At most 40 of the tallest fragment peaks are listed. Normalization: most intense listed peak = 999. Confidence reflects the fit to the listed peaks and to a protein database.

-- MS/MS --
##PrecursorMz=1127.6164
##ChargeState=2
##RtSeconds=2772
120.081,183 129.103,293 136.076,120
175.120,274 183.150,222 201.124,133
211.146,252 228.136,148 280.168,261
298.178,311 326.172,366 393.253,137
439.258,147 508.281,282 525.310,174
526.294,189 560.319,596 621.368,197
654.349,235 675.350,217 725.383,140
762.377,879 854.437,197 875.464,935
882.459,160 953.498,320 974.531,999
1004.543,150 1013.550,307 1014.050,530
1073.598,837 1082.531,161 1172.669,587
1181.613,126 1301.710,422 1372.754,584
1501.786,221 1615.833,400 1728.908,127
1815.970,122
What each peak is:
ion	m/z
y1	175.120
int LP-CO	183.150
a2	201.124
int LP	211.146
int LN	228.136
a3	298.178
b3	326.172
b4	439.258
b5-H2O	508.281
b5	526.294
y5	560.319
b6-H2O	621.368
int PLSLNE	654.349
y6	675.350
y7	762.377
y8	875.464
b8	882.459
b9	953.498
y9	974.531
y19-H2O++	1004.543
y19++	1013.550
y19++ M+1	1014.050
y10	1073.598
b10	1082.531
y11	1172.669
b11	1181.613
y12	1301.710
y13	1372.754
y14	1501.786
y15	1615.833
y16	1728.908
y17	1815.970
Leading candidate: DLPLSLNEAEVVVLSDGTQVR
Confidence: 0.90
PTMs: none
Molecular formula: C97H164N26O35
Theoretical neutral mass: 2253.1852 Da
Intensity explained: 88%
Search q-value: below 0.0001
Species: Nitratidesulfovibrio vulgaris
Measured neutral mass: 2253.218 Da
Order not fixed by the main ion series: D1-L2, G17-V20

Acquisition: Organisms in this study: Nitratidesulfovibrio vulgaris str. Hildenborough and Methanococcus maripaludis S2. Cleaved with trypsin. Fragment spectra were generated by HCD and measured on Orbitrap Exploris 480.